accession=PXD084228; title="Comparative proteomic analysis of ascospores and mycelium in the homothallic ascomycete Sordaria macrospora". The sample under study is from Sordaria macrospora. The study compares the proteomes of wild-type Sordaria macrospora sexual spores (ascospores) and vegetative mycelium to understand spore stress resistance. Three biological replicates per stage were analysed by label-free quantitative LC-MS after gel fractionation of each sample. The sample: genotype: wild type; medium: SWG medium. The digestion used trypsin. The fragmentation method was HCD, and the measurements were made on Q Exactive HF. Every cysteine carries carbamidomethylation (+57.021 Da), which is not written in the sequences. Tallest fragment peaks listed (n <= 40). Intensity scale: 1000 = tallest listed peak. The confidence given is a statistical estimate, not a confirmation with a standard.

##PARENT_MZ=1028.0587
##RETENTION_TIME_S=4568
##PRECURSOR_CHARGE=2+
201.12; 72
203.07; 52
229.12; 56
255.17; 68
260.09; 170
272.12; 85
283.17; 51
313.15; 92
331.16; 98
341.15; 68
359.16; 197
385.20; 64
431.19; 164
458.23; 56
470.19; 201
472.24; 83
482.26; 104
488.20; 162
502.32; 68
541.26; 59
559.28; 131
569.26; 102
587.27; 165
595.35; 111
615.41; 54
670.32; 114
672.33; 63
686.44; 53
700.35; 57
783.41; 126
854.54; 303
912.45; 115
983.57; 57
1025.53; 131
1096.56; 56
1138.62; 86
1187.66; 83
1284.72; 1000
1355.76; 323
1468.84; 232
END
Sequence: EVSDGVIAPGFEPAAIEILK
Confidence: 0.99
Could also be: n/a
Mods: none; Calculated monoisotopic mass: 2054.0936 Da; Error: +4.5 ppm; Matched intensity: 75%; Cleavages seen: 11 of 19; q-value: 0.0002; Organism: Sordaria macrospora; Order taken from the database: E1-V2, S3-G5, G10-F11, P13-A14, E17-K20
Annotation: 1284.72 (y12) | 1355.76 (y13) | 854.54 (y8) | 1468.84 (y14) | 470.19 (b5-H2O) | 359.16 (int(VSDG)) | 260.09 (int(SDG)) | 587.27 (b6) | 431.19 (int(PGFE)) | 488.20 (b5) | 559.28 (a6) | 595.35 (int(PAAIEI)) | 482.26 (int(PAAIE)) | 569.26 (b6-H2O) | 272.12 (int(DGV)) | 1187.66 (y11) | 201.12 (a2) | 502.32 (y4) | 700.35 (b7) | 983.57 (y9) | 229.12 (b2) | 615.41 (y5) | 686.44 (y6) | 203.07 (int(SD))